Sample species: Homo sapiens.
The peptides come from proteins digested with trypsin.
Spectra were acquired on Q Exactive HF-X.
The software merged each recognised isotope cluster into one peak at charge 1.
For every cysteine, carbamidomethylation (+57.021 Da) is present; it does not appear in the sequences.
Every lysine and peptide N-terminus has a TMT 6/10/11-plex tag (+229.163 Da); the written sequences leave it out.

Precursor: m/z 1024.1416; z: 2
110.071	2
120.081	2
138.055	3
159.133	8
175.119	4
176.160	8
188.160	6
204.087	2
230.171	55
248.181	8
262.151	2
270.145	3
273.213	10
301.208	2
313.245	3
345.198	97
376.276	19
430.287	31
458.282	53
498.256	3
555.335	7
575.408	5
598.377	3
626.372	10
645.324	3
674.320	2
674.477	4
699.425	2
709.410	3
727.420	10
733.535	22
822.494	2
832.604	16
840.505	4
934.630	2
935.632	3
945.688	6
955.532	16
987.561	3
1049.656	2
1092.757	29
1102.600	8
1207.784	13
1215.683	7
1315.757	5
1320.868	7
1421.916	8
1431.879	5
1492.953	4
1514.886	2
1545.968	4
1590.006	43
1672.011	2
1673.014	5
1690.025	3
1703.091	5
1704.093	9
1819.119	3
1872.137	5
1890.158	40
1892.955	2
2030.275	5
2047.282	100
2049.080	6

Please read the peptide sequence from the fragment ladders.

The precursor, m/z 1024.1416 with charge state 2+, has neutral mass 2046.269 Da.

y series from the C-terminal end, starting value H2O + H+ (19.018):
y1 376.276: +357.258 = K(+229.16)
y2 733.535: +357.259 = K(+229.16)
y3 832.604: +99.069 = V
y4 945.688: +113.084 = L/I
y5 1092.757: +147.069 = F
y6 1207.784: +115.027 = D
y7 1320.868: +113.084 = L/I
y8 1421.916: +101.048 = T
y9 1492.953: +71.037 = A
y10 1590.006: +97.053 = P
y11 1703.091: +113.085 = L/I
Spacing between the final y ion and MH+: 344.18 = D with the terminal +229.16

b-ion series, N-terminus onward, starting at 1.007 (a proton):
b1 345.198: +344.191 = D with the terminal +229.16
b2 458.282: +113.084 = L/I
b3 555.335: +97.053 = P
b4 626.372: +71.037 = A
b5 727.420: +101.048 = T
b6 840.505: +113.085 = L/I
b7 955.532: +115.027 = D
b8 1102.600: +147.068 = F
b9 1215.683: +113.083 = L/I
b11 1672.011: +456.328 = perhaps K(+229.16) + V (order unknown)
From the last b ion up to MH+ less water: 357.25 = K(+229.16)

So the match is DLPATIDFIVKK, and its mass works out to 2046.270 Da. The masses do not tell L from I, so that choice is not read from the ladders.

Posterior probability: 99%
What each peak is:
mz,ion
2047.282,p
345.198,b1
230.171,intact tag
458.282,b2
1590.006,y10
430.287,a2
1092.757,y5
733.535,y2
376.276,y1
832.604,y3
955.532,b7
1207.784,y6
727.420,b5
626.372,b4
1704.093,y11 iso1
1421.916,y8
1102.600,b8
1320.868,y7
1215.683,b9
555.335,b3
945.688,y4
1703.091,y11
1492.953,y9
840.505,b6
598.377,a4
709.410,b5-H2O
498.256,int PATID
270.145,int PAT
645.324,int PATIDF
699.425,a5
120.081,imm. F
822.494,b6-H2O
1672.011,b11